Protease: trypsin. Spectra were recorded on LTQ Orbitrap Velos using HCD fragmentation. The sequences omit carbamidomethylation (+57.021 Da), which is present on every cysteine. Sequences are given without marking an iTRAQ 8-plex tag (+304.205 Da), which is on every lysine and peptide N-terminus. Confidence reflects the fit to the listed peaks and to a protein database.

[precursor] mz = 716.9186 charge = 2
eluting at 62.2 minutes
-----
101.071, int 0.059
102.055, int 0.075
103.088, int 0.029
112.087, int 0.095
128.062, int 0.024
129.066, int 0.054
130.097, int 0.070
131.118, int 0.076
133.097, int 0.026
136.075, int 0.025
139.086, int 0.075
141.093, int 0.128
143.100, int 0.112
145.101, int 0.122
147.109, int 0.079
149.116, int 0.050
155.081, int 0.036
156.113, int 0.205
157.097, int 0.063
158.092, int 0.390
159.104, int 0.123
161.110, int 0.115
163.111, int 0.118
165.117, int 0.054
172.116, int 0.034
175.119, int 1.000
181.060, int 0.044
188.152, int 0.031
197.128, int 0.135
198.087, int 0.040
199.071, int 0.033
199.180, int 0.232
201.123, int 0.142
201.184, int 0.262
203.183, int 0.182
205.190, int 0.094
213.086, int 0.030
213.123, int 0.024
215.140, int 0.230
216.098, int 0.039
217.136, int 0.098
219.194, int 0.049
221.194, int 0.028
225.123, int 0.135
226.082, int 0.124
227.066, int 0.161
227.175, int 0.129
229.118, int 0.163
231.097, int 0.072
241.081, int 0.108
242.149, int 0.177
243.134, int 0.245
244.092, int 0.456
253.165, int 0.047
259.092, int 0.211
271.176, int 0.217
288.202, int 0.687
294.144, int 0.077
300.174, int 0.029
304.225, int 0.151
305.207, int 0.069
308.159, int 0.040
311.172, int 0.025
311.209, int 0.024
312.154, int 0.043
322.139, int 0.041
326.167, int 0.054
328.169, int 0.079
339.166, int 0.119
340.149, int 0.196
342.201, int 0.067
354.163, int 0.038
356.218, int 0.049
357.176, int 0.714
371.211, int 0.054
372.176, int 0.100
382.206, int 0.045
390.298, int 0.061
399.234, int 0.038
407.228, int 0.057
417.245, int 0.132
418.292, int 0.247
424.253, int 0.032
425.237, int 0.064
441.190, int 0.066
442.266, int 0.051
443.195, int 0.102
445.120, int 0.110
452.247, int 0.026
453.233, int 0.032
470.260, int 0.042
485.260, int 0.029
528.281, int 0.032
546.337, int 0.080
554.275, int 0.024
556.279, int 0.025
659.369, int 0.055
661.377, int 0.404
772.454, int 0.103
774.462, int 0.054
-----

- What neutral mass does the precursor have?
  A neutral mass of 1431.823 Da follows from (m/z − 1.00728) × 2.

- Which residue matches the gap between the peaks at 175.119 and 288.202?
  Peak-to-peak difference 113.083; matches leucine or isoleucine (L/I), residue mass 113.084.

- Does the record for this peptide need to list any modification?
  None.

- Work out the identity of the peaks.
  175.119 (y1 +R) | 288.202 (y2 +I) | 417.245 (y3 +E) | 659.369 (y5 +IE) | 772.454 (y6 +L) | 418.292 (b1 +L) | 661.377 (b3 +QD) | 774.462 (b4 +L) | 158.092 (y1-NH3) | 271.176 (y2-NH3) | 399.234 (y3-H2O) | 528.281 (y4-H2O) | 390.298 (a1) | 342.201 (int. DLI) | 354.163 (int. IEE-H2O) | 356.218 (int. LIE) | 357.176 (int. QDL) | 372.176 (int. IEE) | 470.260 (int. QDLI) | 485.260 (int. LIEE) | 101.071 (immonium Q) | 102.055 (immonium E) | 112.087 (immonium R-NH3) | 305.207 (tag ion)

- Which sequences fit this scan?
  LQDLIEEIR (prob. 99%)

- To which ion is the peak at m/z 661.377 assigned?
  Assignment for m/z 661.377: b3, i.e. the first 3 residues (LQD), charge 1+.

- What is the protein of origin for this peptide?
  AP-1 complex subunit gamma (Ap1g2, A6KGZ0, Rattus norvegicus), residues 7 to 15 (other genes whose proteins hold it: 1).

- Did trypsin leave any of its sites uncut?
  No, none.